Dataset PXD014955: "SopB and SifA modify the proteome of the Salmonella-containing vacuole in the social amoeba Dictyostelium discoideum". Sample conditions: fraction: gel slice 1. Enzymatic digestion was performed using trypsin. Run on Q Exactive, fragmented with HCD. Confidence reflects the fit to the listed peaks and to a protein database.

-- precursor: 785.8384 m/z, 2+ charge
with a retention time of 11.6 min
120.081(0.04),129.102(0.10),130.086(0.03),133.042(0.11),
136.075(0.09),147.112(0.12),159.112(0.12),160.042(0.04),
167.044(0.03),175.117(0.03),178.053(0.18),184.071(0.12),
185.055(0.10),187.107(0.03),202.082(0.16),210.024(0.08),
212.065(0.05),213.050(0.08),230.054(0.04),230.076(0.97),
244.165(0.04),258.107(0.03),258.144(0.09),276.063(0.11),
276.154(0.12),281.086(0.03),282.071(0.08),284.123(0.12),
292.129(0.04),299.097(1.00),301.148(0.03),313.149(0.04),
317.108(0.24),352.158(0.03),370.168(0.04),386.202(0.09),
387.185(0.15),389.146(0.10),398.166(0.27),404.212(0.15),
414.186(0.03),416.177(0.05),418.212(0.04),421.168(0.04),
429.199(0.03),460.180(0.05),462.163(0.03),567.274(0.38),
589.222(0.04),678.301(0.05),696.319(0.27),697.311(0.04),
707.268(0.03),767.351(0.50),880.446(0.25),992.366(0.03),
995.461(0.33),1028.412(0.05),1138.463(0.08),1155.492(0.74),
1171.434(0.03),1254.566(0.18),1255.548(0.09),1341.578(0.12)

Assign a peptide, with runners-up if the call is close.
NDSVC(+57.02)DLAEYQEK (confidence 99%)

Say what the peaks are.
[(299.097, "b3-18"), (230.076, "b2"), (1155.492, "y9"), (767.351, "y6"), (567.274, "y4"), (995.461, "y8"), (398.166, "b4-18"), (696.319, "y5"), (880.446, "y7"), (317.108, "b3"), (1254.566, "y10"), (202.082, "a2"), (387.185, "y3-17"), (404.212, "y3"), (1341.578, "y11"), (159.112, "internal SV-28"), (276.154, "y2"), (147.112, "y1"), (133.042, "immonium C(cam)"), (276.063, "internal C(+57.02)D"), (129.102, "y1-18"), (389.146, "internal C(+57.02)DL"), (386.202, "y3-18"), (258.144, "y2-18"), (136.075, "immonium Y"), (1138.463, "y9-17"), (213.050, "b2-17"), (212.065, "b2-18"), (678.301, "y5-18"), (416.177, "b4"), (460.180, "internal C(+57.02)DLA"), (421.168, "internal EYQ"), (292.129, "internal YQ"), (130.086, "y1-17"), (187.107, "internal SV"), (258.107, "internal QE"), (462.163, "internal DSVC(+57.02)"), (429.199, "internal DLAE")]

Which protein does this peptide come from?
Uncharacterized protein (DDB_G0269976, Q55CN9, Dictyostelium discoideum), residues 617 to 629.